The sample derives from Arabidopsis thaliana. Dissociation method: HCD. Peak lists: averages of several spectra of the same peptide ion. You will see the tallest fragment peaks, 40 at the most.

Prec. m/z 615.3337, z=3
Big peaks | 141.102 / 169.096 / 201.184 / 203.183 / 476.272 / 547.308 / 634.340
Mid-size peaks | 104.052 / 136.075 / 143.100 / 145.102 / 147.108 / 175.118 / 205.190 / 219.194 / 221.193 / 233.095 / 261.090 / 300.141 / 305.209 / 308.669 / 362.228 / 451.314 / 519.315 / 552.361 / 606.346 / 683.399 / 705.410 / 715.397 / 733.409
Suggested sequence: [iTRAQ8plex]-GNASVPAMEMTK[iTRAQ8plex] (confident)
Modified residues: an iTRAQ 8-plex tag on the N-terminus and an iTRAQ 8-plex tag on K12
Calculated monoisotopic mass: 1842.9793 Da
What each peak is: 104.052: M immonium, 305.209: cleaved tag, 362.228: b1, 451.314: y1, 476.272: b2, 519.315: a3, 547.308: b3, 552.361: y2, 606.346: a4, 634.340: b4, 683.399: y3, 705.410: a5, 715.397: b5-H2O, 733.409: b5